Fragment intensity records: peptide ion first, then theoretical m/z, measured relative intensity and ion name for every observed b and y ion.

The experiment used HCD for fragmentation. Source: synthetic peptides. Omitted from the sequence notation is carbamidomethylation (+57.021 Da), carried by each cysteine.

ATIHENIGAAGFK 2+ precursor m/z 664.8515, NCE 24
147.113, 0.070 [y1]
173.092, 0.050 [b2]
294.181, 0.040 [y2]
351.203, 0.070 [y3]
422.240, 0.060 [y4]
423.235, 0.190 [b4]
493.277, 0.020 [y5]
518.265, 0.020 [b11^2+]
522.267, 1.000 [y10^2+]
550.298, 0.130 [y6]
552.278, 0.110 [b5]
578.809, 0.440 [y11^2+]
629.333, 0.100 [y12^2+]
663.382, 0.060 [y7]
666.321, 0.050 [b6]
777.425, 0.200 [y8]
779.405, 0.110 [b7]
836.426, 0.020 [b8]
906.468, 0.420 [y9]
907.463, 0.110 [b9]
978.500, 0.070 [b10]
1035.522, 0.100 [b11]
1043.527, 0.260 [y10]
1156.611, 0.030 [y11]
1182.590, 0.080 [b12]

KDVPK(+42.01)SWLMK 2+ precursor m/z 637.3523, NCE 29
147.113, 0.140 [y1]
244.129, 0.170 [b2]
278.153, 0.200 [y2]
343.198, 0.390 [b3]
391.237, 0.050 [y3]
466.257, 0.180 [y7^2+]
498.779, 0.020 [b8^2+]
515.791, 0.090 [y8^2+]
577.317, 0.050 [y4]
610.356, 0.050 [b5]
664.349, 0.090 [y5]
697.388, 0.040 [b6]
834.454, 0.060 [y6]
883.467, 0.090 [b7]
931.507, 1.000 [y7]
996.551, 0.170 [b8]
1030.575, 0.210 [y8]
1127.592, 0.100 [b9]
1145.602, 0.290 [y9]

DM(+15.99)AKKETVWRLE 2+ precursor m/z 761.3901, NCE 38
148.060, 0.410 [y1]
263.070, 0.410 [b2]
334.107, 0.150 [b3]
417.246, 0.110 [y3]
460.231, 0.110 [b8^2+]
530.793, 0.050 [y8^2+]
594.840, 0.130 [y9^2+]
603.325, 0.260 [y4]
630.359, 0.070 [y10^2+]
702.393, 0.120 [y5]
803.441, 0.610 [y6]
919.455, 0.130 [b8]
932.484, 0.970 [y7]
1060.579, 1.000 [y8]
1188.674, 0.170 [y9]
1259.711, 0.090 [y10]

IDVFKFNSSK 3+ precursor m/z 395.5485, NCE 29
147.113, 0.410 [y1]
229.118, 0.320 [b2]
234.145, 0.080 [y2]
321.177, 0.130 [y3]
355.695, 0.080 [y6^2+]
429.229, 0.910 [y7^2+]
435.220, 0.260 [y4]
478.764, 0.240 [y8^2+]
536.277, 0.510 [y9^2+]
582.288, 1.000 [y5]
710.383, 0.960 [y6]
857.452, 0.930 [y7]

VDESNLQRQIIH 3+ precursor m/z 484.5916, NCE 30
156.077, 0.890 [y1]
215.103, 0.240 [b2]
269.161, 0.230 [y2]
344.145, 0.020 [b3]
382.245, 0.020 [y3]
397.735, 0.030 [y6^2+]
454.277, 0.030 [y7^2+]
510.303, 0.010 [y4]
511.299, 0.060 [y8^2+]
535.765, 0.010 [b9^2+]
554.815, 0.260 [y9^2+]
619.336, 0.530 [y10^2+]
666.405, 0.030 [y5]
676.849, 1.000 [y11^2+]
794.463, 0.050 [y6]
907.547, 0.020 [y7]
1021.590, 0.010 [y8]
1108.622, 0.010 [y9]

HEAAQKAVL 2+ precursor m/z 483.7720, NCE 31
132.102, 0.320 [y1]
231.170, 0.300 [y2]
333.172, 0.040 [b6^2+]
368.690, 0.040 [b7^2+]
665.337, 0.310 [b6]
736.374, 1.000 [b7]
835.442, 0.100 [b8]

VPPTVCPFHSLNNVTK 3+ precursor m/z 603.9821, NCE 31
147.113, 0.156 [y1]
197.128, 0.271 [b2]
248.160, 0.177 [y2]
347.229, 0.042 [y3]
456.749, 0.083 [y8^2+]
461.272, 0.021 [y4]
575.315, 0.031 [y5]
578.809, 0.062 [y10^2+]
654.328, 0.021 [b6]
658.824, 0.177 [y11^2+]
675.337, 0.021 [b12^2+]
688.399, 0.042 [y6]
708.359, 0.125 [y12^2+]
732.359, 0.094 [b13^2+]
751.381, 0.042 [b7]
758.882, 0.146 [y13^2+]
775.431, 0.198 [y7]
807.409, 1.000 [y14^2+]
855.935, 0.083 [y15^2+]
898.449, 0.042 [b8]
912.490, 0.104 [y8]
1156.611, 0.198 [y10]
1316.642, 0.073 [y11]

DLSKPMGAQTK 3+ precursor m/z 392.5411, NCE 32
147.113, 0.140 [y1]
248.160, 0.100 [y2]
366.689, 0.360 [y7^2+]
376.219, 0.060 [y3]
430.737, 0.040 [y8^2+]
447.256, 0.070 [y4]
474.253, 0.060 [y9^2+]
504.278, 0.420 [y5]
635.318, 0.250 [y6]
672.339, 0.040 [b6]
732.371, 1.000 [y7]